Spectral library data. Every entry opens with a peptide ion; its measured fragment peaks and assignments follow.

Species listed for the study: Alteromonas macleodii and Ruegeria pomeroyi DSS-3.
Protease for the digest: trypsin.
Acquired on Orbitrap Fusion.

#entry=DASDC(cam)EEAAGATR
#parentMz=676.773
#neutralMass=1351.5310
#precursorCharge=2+
# Ion m/z;Abund;ion
546.300;100;y6
804.386;78;y8
404.226;77;y4
159.077;75;a2
187.072;74;b2
475.264;66;y5
964.417;61;y9
1079.443;42;y10
1166.477;30;y11
276.168;20;y2
175.119;19;y1
274.103;17;b3
290.081;17;internal C(cam)E
256.093;14;b3-H2O
786.378;13;y8-H2O
203.066;12;internal SD
482.713;12;y9²⁺
276.064;12;internal DC(cam)
363.096;12;internal SDC(cam)
371.119;11;b4-H2O
657.332;11;y7-H2O
389.130;11;b4
347.205;11;y3
419.124;10;internal C(cam)EE
199.072;8;
220.093;6;
947.398;6;y9-NH3
492.138;6;internal SDC(cam)E
259.140;6;y2-NH3
401.127;6;
383.119;5;
314.099;5;
262.086;5;internal C(cam)E-CO
474.205;5;
388.147;5;
405.109;5;internal DC(cam)E
406.158;5;
259.092;5;internal EE
946.409;5;y9-H2O
534.151;5;internal DC(cam)EE
175.072;4;internal SD-CO
473.708;4;y9-H2O²⁺
549.160;4;b5
1247.490;4;
248.071;4;internal DC(cam)-CO
158.092;3;y1-NH3
345.086;3;internal SDC(cam)-H2O
254.077;3;
353.108;3;
660.195;2;b6-H2O
246.109;2;a3
272.089;2;
312.119;2;
157.061;2;
621.179;2;
475.200;2;
1148.460;2;y11-H2O
464.700;2;
490.162;2;internal C(cam)EEA
674.207;2;
387.199;2;y4-NH3
229.081;2;
472.160;2;
273.053;2;
$$$$
Conf.: near certain

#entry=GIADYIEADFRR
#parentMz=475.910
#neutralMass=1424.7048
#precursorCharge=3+
# Ion m/z;Abund;ion
628.305;100;y10²⁺
535.273;66;y8²⁺
175.119;60;y1
171.112;52;b2
317.217;40;
239.647;33;y3²⁺
592.787;30;y9²⁺
204.134;28;
322.188;28;
350.133;27;internal ADY
223.107;25;
776.369;25;y6-NH3
251.102;24;internal DY-CO
453.742;23;y7²⁺
478.288;21;y3
249.159;17;internal YI-CO
430.300;17;
565.274;16;
157.133;16;internal IA-CO
178.086;14;
332.679;9;y5²⁺
187.071;9;internal AD
607.343;8;
187.144;8;
185.165;7;
637.290;7;
246.181;7;
233.164;7;
215.138;7;
647.324;7;y5-NH3
201.123;7;
258.144;7;
185.128;6;internal IA
277.153;6;internal YI
186.124;6;
158.092;6;y1-NH3
664.342;6;
573.277;6;
733.359;6;
197.128;5;
619.293;5;
526.677;5;
279.097;5;internal DY
263.139;5;
410.221;4;
229.117;4;
159.076;4;internal AD-CO
226.118;4;
159.090;4;
169.097;4;
$$$$
Conf.: near certain